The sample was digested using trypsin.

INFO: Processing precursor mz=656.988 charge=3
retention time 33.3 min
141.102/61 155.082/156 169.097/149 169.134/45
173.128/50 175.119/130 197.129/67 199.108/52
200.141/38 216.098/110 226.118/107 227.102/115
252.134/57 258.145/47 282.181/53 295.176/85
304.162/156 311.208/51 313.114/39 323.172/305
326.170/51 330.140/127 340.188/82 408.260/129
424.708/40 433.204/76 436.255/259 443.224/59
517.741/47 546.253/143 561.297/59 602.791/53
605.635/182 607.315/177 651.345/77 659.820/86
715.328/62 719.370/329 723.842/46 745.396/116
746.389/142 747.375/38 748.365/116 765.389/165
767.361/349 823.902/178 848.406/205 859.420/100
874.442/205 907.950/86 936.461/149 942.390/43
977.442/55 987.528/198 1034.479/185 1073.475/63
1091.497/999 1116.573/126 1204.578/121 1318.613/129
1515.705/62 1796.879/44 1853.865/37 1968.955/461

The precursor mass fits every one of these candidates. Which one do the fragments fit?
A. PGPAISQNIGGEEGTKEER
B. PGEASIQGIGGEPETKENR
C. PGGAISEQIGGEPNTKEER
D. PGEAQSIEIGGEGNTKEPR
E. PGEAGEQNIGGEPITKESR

Option A, PGPAISQNIGGEEGTKEER. Looking at matched b and y ions, we get 28 for A, 4 for B, 7 for C, 4 for D and 4 for E.

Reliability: fairly confident
Fragment ions: y10 = 1091.497; prec = 1968.955; y14(2+) = 767.361; y6 = 719.370; b4 = 323.172; b5 = 436.255; y7 = 848.406; y9 = 1034.479; y17(3+) = 605.635; y15(2+) = 823.902; b8 = 765.389; b2 = 155.082; y2 = 304.162; y18(2+) = 936.461; int. PA = 169.097; y10(2+) = 546.253; y1 = 175.119; a5 = 408.260; y12 = 1318.613; int. SQN = 330.140; y11 = 1204.578; b8-17 = 748.365; int. SQ = 216.098; int. GPA = 226.118; y16(2+) = 859.420; y12(2+) = 659.820; y17(2+) = 907.950; a4 = 295.176; b7 = 651.345; y3 = 433.204; y10-18 = 1073.475; y14-18 = 1515.705; y13-17(2+) = 715.328; int. PA-28 = 141.102; y4 = 561.297; int. ISQN = 443.224; b3 = 252.134; y8 = 977.442; y11(2+) = 602.791; int. PAI = 282.181; y9(2+) = 517.741; int. KE = 258.145; y13(2+) = 723.842; y17-18 = 1796.879; y7(2+) = 424.708; b8-18 = 747.375